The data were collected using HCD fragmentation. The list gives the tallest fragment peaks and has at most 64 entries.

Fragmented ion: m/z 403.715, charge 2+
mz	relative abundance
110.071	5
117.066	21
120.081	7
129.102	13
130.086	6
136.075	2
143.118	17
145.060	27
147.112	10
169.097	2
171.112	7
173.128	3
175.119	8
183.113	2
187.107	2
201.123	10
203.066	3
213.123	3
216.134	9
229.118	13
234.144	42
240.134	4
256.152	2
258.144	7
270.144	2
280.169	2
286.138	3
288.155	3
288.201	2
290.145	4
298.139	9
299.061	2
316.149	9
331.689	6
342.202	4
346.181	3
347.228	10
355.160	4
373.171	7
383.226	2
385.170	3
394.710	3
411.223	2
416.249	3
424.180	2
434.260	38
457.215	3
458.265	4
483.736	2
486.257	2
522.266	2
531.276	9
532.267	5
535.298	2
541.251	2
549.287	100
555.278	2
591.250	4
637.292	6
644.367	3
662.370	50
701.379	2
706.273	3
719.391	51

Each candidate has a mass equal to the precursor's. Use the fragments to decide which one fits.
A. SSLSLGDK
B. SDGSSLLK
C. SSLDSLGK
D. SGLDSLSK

D. Matched b and y ions stand at 3 for A, 3 for B, 3 for C and 11 for D.

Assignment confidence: confident
Fragment matches:
y1: 147.112
y2: 234.144
y3: 347.228
y4: 434.260
y5: 549.287
y6: 662.370
y6^2: 331.689
y7: 719.391
b2: 145.060
b3: 258.144
b4: 373.171
y1-H2O: 129.102
y1-NH3: 130.086
y2-H2O: 216.134
y4-H2O: 416.249
y5-H2O: 531.276
y7-H2O: 701.379
b3-H2O: 240.134
b4-H2O: 355.160
b6-H2O: 555.278
a2: 117.066
precursor-H2O^2: 394.710
int(GL-CO): 143.118
int(GL): 171.112
int(SL-CO): 173.128
int(SL-H2O): 183.113
int(SL): 201.123
int(DS): 203.066
int(LD): 229.118
int(SLS-H2O): 270.144
int(GLD): 286.138
int(SLS): 288.155
int(LDS-H2O): 298.139
int(LDS): 316.149